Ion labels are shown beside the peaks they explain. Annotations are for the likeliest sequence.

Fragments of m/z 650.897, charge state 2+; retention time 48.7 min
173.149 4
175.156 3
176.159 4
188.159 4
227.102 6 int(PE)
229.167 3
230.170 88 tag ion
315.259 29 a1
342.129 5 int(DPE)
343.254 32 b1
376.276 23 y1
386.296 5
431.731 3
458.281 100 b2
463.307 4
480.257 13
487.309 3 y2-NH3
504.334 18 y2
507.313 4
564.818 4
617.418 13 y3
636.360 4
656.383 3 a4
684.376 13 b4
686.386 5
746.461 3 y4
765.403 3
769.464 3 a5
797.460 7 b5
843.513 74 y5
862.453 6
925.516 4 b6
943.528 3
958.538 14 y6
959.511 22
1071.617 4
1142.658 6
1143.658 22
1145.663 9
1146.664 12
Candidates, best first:
* (+229.16)-IDPEIQK(+229.16): 85%
* (+229.16)-LDPEIQK(+229.16): 15%
Mass alone cannot separate the I and L versions.
PTMs: a TMT 6/10/11-plex tag on the N-terminus and a TMT 6/10/11-plex tag on K7 | Explained intensity: 75%

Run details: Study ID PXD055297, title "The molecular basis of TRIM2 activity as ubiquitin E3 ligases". The study covers Homo sapiens and Mus musculus. Sample details: method: TMT isobaric labelling, high pH reversed-phase fractionation, nanoLC-MS/MS DDA; fraction: fraction 10. Protein cleavage by trypsin. Precursors were fragmented using HCD.